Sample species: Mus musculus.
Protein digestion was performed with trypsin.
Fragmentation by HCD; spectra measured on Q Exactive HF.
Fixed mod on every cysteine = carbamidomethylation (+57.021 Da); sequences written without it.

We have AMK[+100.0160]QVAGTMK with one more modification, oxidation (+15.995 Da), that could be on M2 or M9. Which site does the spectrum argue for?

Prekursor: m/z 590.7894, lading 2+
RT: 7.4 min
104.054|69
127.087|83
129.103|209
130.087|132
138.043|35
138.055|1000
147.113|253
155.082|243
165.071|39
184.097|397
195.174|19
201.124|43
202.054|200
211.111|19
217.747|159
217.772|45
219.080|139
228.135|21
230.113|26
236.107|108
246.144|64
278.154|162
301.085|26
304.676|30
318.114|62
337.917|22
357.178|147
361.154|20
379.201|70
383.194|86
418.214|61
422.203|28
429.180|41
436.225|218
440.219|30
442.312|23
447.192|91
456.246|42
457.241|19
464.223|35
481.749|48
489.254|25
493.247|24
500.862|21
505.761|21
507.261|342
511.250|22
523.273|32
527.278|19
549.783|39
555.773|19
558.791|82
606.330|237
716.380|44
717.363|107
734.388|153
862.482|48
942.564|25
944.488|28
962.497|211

The peptide is AM[+15.9949]K[+100.0160]QVAGTMK, with the modification on M2. The modification must be on M2, not on M9, to fit y4 at 436.225, y5 at 507.261 and y6 at 606.330.

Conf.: confident
Peak labels: 104.054 imm(M) | 129.103 y1-H2O | 130.087 y1-NH3 | 147.113 y1 | 155.082 b2-CH4SO | 219.080 b2 | 228.135 QV internal | 230.113 AGT internal | 278.154 y2 | 357.178 K[+100.0160]Q internal | 361.154 AGTM internal | 379.201 y3 | 383.194 b3-CH4SO | 418.214 y4-H2O | 429.180 b3-H2O | 436.225 y4 | 447.192 b3 | 456.246 K[+100.0160]QV internal | 481.749 y8++ | 489.254 y5-H2O | 507.261 y5 | 511.250 b4-CH4SO | 558.791 parent-CH4SO++ | 606.330 y6 | 716.380 y7-H2O | 717.363 y7-NH3 | 734.388 y7 | 944.488 y8-H2O | 962.497 y8